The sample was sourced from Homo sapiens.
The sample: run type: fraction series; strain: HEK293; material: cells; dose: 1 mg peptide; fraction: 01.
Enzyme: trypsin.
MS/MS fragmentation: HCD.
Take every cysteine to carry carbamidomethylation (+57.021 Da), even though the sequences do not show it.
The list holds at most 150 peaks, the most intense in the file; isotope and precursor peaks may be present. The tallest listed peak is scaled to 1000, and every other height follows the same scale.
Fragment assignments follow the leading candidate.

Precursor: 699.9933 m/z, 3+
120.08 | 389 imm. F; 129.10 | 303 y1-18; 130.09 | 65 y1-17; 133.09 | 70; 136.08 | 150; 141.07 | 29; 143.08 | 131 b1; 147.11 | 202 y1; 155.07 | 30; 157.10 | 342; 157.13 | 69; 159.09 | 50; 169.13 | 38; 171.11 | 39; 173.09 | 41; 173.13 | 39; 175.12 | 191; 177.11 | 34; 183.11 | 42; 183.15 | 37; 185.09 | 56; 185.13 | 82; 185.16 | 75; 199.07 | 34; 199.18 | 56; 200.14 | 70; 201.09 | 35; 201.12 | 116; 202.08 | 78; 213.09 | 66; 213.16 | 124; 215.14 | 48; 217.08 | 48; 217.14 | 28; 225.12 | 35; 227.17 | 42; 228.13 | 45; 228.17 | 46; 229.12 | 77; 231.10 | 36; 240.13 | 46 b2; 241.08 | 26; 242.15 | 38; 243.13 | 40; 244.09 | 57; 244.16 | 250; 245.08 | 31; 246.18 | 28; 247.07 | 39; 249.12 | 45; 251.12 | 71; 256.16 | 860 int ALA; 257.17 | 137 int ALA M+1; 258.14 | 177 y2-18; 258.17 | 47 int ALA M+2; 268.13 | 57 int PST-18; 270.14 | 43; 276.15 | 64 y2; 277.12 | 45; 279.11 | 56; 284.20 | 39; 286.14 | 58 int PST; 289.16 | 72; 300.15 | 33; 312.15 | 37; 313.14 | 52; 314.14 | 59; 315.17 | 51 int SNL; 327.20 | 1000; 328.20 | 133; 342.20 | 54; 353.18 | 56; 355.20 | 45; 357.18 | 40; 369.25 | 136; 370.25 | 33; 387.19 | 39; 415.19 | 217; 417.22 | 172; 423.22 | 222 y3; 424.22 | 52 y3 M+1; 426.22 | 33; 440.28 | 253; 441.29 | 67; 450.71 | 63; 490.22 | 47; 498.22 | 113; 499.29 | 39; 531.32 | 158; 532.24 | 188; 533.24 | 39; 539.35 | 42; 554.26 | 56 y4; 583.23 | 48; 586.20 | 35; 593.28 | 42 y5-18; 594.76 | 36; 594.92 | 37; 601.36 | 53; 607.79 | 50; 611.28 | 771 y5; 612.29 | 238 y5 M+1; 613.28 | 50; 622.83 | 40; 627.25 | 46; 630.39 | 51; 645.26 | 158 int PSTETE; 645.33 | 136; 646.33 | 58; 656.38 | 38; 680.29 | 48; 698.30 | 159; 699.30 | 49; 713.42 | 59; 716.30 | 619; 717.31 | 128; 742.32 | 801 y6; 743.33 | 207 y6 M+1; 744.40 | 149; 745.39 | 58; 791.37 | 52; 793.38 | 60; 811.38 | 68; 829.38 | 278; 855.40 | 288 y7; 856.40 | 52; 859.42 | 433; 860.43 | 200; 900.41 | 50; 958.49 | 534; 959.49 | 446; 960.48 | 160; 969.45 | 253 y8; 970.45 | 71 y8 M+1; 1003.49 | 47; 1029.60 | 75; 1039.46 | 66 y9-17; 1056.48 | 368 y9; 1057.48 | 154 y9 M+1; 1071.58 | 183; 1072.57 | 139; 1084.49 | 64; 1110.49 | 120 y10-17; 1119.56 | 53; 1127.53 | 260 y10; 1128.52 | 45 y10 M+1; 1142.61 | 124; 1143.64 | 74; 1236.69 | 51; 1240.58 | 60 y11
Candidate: (carb)-VPSTETEALASNLMGMFEK
Match probability: 0.99
Elemental formula: C89H144N22O32S2
Monoisotopic mass: 2096.9758 Da
Precursor mass error: -8.5 ppm
Explained intensity: 37%